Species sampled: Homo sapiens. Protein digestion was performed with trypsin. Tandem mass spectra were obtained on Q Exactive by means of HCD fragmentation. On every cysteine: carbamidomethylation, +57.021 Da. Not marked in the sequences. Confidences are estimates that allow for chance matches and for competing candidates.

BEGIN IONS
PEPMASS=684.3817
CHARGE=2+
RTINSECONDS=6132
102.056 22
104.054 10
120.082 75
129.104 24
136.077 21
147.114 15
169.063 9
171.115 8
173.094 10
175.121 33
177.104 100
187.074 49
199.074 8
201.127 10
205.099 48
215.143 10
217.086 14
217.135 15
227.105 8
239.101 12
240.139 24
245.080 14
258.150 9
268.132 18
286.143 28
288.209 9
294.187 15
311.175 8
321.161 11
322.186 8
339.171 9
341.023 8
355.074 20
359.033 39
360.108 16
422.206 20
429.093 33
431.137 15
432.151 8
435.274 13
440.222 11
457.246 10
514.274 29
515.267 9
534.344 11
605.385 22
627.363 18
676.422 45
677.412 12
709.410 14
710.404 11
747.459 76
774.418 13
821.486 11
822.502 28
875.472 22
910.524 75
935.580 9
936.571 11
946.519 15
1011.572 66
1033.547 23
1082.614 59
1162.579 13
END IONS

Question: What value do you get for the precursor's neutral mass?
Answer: The neutral mass is 1366.749 Da, from (m/z − 1.00728) × 2.

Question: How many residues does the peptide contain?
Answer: 13 residues long.

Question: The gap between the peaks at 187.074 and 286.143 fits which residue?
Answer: They sit 99.069 apart, and that matches valine (V) (residue mass 99.068).

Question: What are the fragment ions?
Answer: 175.121: y1 +R, 435.274: y3 +LF, 534.344: y4 +V, 605.385: y5 +A, 676.422: y6 +A, 747.459: y7 +A, 910.524: y8 +Y, 1011.572: y9 +T, 1082.614: y10 +A, 187.074: b2 +EG, 286.143: b3 +V, 169.063: b2-H2O, 268.132: b3-H2O, 339.171: b4-H2O, 440.222: b5-H2O, 102.056: a1, 258.150: a3, 171.115: VA internal, 173.094: AT internal, 120.082: immonium F, 136.077: immonium Y

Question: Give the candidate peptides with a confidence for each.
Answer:
1) EGVATYAAAVLFR - 0.99

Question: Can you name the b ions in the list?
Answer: b2 and b3.

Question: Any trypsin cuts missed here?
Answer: Zero missed sites.